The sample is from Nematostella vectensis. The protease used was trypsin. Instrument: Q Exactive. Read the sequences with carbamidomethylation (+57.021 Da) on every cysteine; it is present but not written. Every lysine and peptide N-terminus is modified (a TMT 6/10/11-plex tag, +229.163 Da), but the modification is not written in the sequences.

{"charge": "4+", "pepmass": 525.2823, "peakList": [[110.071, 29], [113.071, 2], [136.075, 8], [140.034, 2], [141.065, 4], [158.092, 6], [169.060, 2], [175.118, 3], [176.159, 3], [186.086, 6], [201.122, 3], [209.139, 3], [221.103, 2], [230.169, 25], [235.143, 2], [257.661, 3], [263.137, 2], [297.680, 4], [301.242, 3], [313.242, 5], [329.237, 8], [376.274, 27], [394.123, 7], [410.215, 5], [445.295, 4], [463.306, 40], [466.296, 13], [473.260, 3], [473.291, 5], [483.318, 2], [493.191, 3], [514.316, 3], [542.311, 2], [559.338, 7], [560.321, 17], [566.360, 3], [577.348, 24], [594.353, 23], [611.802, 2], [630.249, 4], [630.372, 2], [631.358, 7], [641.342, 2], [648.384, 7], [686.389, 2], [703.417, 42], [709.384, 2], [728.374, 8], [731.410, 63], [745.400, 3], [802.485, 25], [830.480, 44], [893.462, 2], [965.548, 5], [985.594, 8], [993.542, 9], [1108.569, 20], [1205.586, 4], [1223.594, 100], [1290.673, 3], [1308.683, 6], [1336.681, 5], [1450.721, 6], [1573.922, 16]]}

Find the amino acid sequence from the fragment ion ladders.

Precursor record: m/z 525.2823 | charge 4+ | neutral mass 2097.100 Da.

y ladder, starting at 19.018 for water plus a proton, read from the C-terminus:
y1 376.274: +357.256 = K(+229.16)
y2 463.306: +87.032 = S
y3 577.348: +114.042 = N
y4 648.384: +71.036 = A
How far from the last y ion to MH+? 1449.72 = a gap (residues unknown)

b ions, from the N-terminus, starting at a proton (1.007):
b1 329.237: +328.230 = V with the terminal +229.16
b2 466.296: +137.059 = H
b3 594.353: +128.057 = Q
b4 731.410: +137.057 = H
b5 830.480: +99.070 = V
b6 993.542: +163.062 = Y
b7 1108.569: +115.027 = D
b8 1223.594: +115.025 = D
b9 1336.681: +113.087 = L/I
b10 1450.721: +114.040 = N

Assigned peptide VHQHVYDDINANSK, theoretical mass 2097.101 Da. The mass differences alone cannot distinguish L from I.

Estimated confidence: almost certain, 99%
Assignments:
| m/z | ion |
|---|---|
| 1223.59 | b8 |
| 731.41 | b4 |
| 830.48 | b5 |
| 703.42 | a4 |
| 463.31 | y2 |
| 110.07 | Imm-H |
| 376.27 | y1 |
| 802.49 | a5 |
| 230.17 | intact tag |
| 577.35 | y3 |
| 594.35 | b3 |
| 1108.57 | b7 |
| 560.32 | y3-NH3 |
| 466.30 | b2 |
| 993.54 | b6 |
| 329.24 | b1 |
| 136.08 | Imm-Y |
| 394.12 | int YDD |
| 631.36 | y4-NH3 |
| 648.38 | y4 |
| 559.34 | y3-H2O |
| 1308.68 | a9 |
| 158.09 | int NA-CO |
| 186.09 | int NA |
| 1450.72 | b10 |
| 1336.68 | b9 |
| 965.55 | a6 |
| 1205.59 | b8-H2O |
| 445.30 | y2-H2O |
| 297.68 | b3²⁺ |
| 745.40 | y5-NH3 |
| 301.24 | a1 |
| 566.36 | a3 |
| 493.19 | int VYDD |
| 235.14 | int VY-CO |
| 630.37 | y4-H2O |
| 263.14 | int VY |